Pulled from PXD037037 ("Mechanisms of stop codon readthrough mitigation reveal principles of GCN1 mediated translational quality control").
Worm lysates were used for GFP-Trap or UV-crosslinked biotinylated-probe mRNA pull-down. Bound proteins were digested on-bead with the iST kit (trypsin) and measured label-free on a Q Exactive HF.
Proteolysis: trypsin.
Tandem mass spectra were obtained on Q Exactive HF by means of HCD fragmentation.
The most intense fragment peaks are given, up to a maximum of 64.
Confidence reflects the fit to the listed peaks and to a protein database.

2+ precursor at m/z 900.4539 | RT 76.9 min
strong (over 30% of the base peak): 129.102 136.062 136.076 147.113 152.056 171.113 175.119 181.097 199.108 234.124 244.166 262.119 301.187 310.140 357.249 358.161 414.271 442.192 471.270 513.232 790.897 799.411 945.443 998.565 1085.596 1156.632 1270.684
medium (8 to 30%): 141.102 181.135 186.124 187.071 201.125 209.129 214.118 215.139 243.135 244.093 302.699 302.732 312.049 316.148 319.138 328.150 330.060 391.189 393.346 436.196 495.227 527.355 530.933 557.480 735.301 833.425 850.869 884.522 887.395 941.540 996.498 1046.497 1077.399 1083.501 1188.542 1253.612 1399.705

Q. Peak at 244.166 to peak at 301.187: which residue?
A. The residue matching the gap of 57.021 is glycine (G), residue mass 57.021.

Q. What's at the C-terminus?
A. K (lysine).

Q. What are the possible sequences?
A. {"MAPTENASGGGNSVILGPK": "secure"}

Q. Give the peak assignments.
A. 129.102: y(1)-H2O+ | 147.113: y(1)+ | 244.166: y(2)+ | 301.187: y(3)+ | 310.140: internal-PTE-H2O | 328.150: internal-PTE | 414.271: y(4)+ | 442.192: internal-PTEN | 471.270: y(10)++ | 513.232: internal-PTENA | 527.355: y(5)+ | 790.897: y(17)-NH3++ | 799.411: y(17)++ | 884.522: y(9)+ | 941.540: y(10)+ | 998.565: y(11)+ | 1085.596: y(12)+ | 1156.632: y(13)+ | 1270.684: y(14)+

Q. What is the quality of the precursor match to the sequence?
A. Referenced to the computed m/z of 900.4515, the error is +2.7 ppm.

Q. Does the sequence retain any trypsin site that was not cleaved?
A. Missed sites: 0.